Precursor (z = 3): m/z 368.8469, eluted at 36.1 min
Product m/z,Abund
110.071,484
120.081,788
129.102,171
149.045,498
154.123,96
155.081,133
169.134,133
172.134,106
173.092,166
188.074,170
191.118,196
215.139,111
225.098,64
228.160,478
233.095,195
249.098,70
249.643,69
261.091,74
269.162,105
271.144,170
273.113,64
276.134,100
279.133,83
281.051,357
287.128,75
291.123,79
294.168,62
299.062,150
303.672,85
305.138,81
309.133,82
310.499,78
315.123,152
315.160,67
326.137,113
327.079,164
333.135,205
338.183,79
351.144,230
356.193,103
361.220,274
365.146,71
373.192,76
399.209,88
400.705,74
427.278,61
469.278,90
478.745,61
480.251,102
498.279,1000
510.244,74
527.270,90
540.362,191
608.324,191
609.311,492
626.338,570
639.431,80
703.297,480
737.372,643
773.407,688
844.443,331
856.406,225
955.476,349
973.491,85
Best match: MEAFQHRSV, secure, 99%
Calculated mass: 1103.5182 Da
Precursor error: +0.6 ppm
Share of listed intensity explained: 44%
Protein: Signal transducer and activator of transcription 6 (STAT6, P42226)
Protein positions: 489-497
Species: Homo sapiens
Observed mass: 1103.519 Da
Order taken from the database: R7-V9
Peak annotations:
- 110.071: immonium H
- 120.081: immonium F
- 233.095: a2
- 249.643: y4^2+
- 261.091: b2
- 276.134: int(FQ)
- 294.168: int(HR)
- 361.220: y3
- 498.279: y4
- 608.324: y5-H2O
- 609.311: y5-NH3
- 626.338: y5
- 773.407: y6
- 844.443: y7
- 955.476: y8-H2O
- 973.491: y8

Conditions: The sample was prepared from Homo sapiens. Sample details: material: primary tumor tissue (large intestine); clinical group: mucinous adenocarcinoma; extract: HLA class I peptides (W6/32 immunoprecipitation). Take into account that no protease digestion was applied to these peptides. Instrument = Orbitrap Ascend.